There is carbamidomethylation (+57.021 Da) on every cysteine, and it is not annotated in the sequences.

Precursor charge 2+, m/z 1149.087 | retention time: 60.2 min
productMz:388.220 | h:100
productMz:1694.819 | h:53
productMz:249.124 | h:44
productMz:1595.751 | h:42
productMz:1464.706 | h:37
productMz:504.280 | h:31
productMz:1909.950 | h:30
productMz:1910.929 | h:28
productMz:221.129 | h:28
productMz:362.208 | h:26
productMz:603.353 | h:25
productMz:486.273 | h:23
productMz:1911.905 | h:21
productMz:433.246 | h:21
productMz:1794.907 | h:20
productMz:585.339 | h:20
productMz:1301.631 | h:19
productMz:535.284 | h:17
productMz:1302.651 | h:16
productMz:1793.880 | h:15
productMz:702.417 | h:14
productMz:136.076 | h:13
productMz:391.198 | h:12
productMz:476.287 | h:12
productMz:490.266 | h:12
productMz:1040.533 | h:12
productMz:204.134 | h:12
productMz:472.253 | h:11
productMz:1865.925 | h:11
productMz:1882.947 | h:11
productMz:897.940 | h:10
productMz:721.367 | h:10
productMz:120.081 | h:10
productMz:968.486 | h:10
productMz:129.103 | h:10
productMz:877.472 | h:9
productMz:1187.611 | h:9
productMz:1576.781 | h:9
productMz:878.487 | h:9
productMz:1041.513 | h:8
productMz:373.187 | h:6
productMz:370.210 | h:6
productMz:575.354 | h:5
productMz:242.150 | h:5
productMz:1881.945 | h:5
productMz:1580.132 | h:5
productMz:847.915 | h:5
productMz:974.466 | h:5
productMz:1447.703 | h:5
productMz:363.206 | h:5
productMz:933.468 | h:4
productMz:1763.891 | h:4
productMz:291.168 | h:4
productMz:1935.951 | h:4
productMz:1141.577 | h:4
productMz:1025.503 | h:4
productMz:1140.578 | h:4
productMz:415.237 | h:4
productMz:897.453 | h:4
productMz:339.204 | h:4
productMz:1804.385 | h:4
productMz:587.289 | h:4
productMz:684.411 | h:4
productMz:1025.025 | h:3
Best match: TFIAAVVMYNFYRWFPSGK
ID confidence: 0.99
Formula: C113H157N25O25S; Theoretical neutral mass: 2296.1503 Da; Intensity explained: 78%; Protein: Fanconi anemia group M protein (FANCM, Q8IYD8); Precursor neutral mass: 2296.159 Da; Residues whose order the peaks leave open: T1-F2, G18-K19
Peak labels: 388.22 is y(4), 1694.82 is y(13), 249.12 is b(2), 1595.75 is y(12), 1464.71 is y(11), 504.28 is b(5), 1909.95 is b(15), 221.13 is a(2), 362.21 is b(3), 603.35 is b(6), 486.27 is b(5)-H2O, 433.25 is b(4), 585.34 is b(6)-H2O, 1301.63 is y(10), 535.28 is y(5), 1793.88 is y(14), 702.42 is b(7), 136.08 is imm. Y, 476.29 is a(5), 1040.53 is y(8), 204.13 is y(2), 1882.95 is a(15)+i, 721.37 is y(6), 120.08 is imm. F, 968.49 is y(16)²⁺, 129.10 is y(1)-H2O, 877.47 is y(7), 1187.61 is y(9), 1576.78 is b(13), 370.21 is y(4)-H2O, 575.35 is a(6), 242.15 is int AAV, 1881.95 is a(15), 847.92 is y(13)²⁺, 1447.70 is y(11)-NH3, 291.17 is y(3), 1935.95 is y(16), 1140.58 is precursor-NH3²⁺, 415.24 is b(4)-H2O, 897.45 is y(14)²⁺, 684.41 is b(7)-H2O, 1025.03 is y(17)²⁺

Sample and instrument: Sample species: Homo sapiens. Enzyme: trypsin. Frag. method: HCD.